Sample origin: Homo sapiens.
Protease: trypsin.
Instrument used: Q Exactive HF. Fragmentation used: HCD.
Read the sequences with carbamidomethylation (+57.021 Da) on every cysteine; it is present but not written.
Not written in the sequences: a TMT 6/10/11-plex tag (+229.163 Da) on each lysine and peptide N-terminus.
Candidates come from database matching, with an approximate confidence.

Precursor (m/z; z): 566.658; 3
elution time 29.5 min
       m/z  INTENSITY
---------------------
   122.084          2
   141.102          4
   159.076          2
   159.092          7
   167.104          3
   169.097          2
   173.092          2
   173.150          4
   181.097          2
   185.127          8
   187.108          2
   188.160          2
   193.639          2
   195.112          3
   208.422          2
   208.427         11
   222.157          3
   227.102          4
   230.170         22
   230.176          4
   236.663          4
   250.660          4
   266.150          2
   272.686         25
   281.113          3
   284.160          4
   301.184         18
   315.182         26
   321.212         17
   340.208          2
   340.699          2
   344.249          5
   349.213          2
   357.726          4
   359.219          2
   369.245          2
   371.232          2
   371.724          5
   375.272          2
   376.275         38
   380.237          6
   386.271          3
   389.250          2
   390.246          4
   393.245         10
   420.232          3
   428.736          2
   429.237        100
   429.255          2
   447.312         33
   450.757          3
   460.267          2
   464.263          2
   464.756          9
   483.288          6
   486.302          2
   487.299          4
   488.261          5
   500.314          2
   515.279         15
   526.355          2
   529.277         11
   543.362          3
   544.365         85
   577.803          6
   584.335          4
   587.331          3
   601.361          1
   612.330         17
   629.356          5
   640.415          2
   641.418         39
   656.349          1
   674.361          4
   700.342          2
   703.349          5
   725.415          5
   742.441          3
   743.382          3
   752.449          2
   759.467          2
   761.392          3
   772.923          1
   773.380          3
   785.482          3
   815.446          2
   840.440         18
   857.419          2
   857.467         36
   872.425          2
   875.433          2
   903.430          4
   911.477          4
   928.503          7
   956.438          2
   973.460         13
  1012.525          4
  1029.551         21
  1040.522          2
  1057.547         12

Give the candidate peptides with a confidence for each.
RNEIDAEPPAK, probability 0.99

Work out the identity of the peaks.
ion	m/z
int PA-CO	141.10
int PA	169.10
b1++	193.64
int PP	195.11
int EP	227.10
cleaved tag	230.17
b2++	250.66
int PPA	266.15
y3++	272.69
b3++	315.18
y4++	321.21
b4++	371.72
y1	376.28
b1	386.27
b5-H2O++	420.23
b5++	429.24
y2	447.31
b6++	464.76
b2-NH3	483.29
b2	500.31
y3-H2O	526.36
b7++	529.28
y3	544.37
b8++	577.80
a3	601.36
b3-NH3	612.33
b3	629.36
y4	641.42
b4-NH3	725.42
b4	742.44
y5-H2O	752.45
b5-NH3	840.44
b5	857.47
b6-NH3	911.48
b6	928.50
a7	1029.55
b7-NH3	1040.52
b7	1057.55

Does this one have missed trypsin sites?
Yes: after R1 (1 in all).